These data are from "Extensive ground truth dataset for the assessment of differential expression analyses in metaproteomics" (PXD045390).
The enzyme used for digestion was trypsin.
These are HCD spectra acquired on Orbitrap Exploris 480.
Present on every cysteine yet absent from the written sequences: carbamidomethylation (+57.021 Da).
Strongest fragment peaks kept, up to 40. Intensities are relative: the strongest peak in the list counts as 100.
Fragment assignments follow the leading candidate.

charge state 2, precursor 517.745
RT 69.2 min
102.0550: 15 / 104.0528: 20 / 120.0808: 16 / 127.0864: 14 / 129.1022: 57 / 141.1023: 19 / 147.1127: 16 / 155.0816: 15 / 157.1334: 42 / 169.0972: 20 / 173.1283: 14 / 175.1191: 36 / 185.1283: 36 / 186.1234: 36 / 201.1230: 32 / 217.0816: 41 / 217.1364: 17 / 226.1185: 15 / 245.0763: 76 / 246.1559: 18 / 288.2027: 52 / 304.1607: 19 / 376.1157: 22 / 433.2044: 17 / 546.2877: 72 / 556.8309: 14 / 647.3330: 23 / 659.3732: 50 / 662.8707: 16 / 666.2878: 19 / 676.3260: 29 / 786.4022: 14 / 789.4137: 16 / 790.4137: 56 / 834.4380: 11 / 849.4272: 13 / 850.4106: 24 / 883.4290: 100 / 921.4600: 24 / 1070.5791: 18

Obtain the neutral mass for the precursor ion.
1033.475 Da = 2 × (m/z − 1.00728).

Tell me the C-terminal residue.
R = arginine.

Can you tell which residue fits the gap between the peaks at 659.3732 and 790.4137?
Taking the difference yields 131.0405, in agreement with methionine (M), residue mass 131.0405.

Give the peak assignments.
y1 +R (175.1191); y2 +E (304.1607); y3 +E (433.2044); y4 +L (546.2877); y5 +I (659.3732); y6 +M (790.4137); b2 +DE (245.0763); b3 +M (376.1157); a2 (217.0816); imm(E) (102.0550); imm(M) (104.0528)

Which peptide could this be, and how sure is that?
1) DEMILEER | 99%

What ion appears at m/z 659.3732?
Ion: y5. m/z: 659.3732. Corresponds to the last 5 residues (ILEER), charge 1+.

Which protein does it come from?
DNA-directed RNA polymerase subunit beta' (rpoC, Q1MIE8, Rhizobium johnstonii), residues 1371 to 1378; the same sequence is also encoded elsewhere (other genes: 1).

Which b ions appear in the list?
b2 and b3.

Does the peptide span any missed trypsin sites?
No, none.